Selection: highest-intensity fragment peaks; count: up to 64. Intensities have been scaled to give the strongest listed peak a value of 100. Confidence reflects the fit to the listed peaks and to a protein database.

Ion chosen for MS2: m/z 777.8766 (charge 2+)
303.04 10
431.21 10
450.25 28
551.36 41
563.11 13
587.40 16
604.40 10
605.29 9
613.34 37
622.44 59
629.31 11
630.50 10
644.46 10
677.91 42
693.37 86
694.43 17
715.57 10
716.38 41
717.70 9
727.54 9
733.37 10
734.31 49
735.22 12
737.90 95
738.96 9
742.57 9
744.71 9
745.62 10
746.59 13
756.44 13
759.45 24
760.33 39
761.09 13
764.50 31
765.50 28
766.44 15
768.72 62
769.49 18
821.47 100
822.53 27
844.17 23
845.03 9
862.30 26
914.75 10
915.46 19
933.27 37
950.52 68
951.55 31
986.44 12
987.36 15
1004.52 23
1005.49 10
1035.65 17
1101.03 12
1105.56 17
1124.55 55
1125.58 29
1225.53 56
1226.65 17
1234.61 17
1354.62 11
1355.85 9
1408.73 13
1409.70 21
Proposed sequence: SLETC(+71.04)EGAAATFGVK
Match confidence: near certain, 99%
Mods: propionamide on C5 | Explained intensity: 67% | Residues whose order the peaks leave open: S1-L2, F12-V14
Labelled peaks:
ion	m/z
y4	450.25
y5	551.36
y6	622.44
y7	693.37
y8	764.50
y9	821.47
y10	950.52
y11	1124.55
y12	1225.53
y12++	613.34
y13	1354.62
y13++	677.91
b4	431.21
b6	734.31
b8	862.30
b9	933.27
b10	1004.52
b11	1105.56
b14	1408.73
b6-H2O	716.38
b9-H2O	915.46
b10-H2O	986.44
b12-H2O	1234.61
y6-H2O or y12-H2O++	604.40
precursor-H2O++	768.72
y7 isotope	694.43
b6 isotope	735.22
y9 isotope	822.53
y10 isotope	951.55
b10 isotope	1005.49
y11 isotope	1125.58
y12 isotope	1226.65

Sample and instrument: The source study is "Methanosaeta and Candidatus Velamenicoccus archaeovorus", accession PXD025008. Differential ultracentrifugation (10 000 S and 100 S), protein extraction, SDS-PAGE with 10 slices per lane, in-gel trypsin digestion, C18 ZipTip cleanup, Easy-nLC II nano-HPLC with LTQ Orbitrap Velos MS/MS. The sample: run type: fraction series; organism: Methanosaeta and Candidatus Velamenicoccus archaeovorus (enrichment culture); material: cells; medium: methanogenic medium with limonene as carbon source; fraction: gel slice 01. The digesting enzyme was trypsin. Tandem mass spectra were obtained on LTQ Orbitrap Velos by means of CID fragmentation. Fragment tolerance: 0.5 m/z.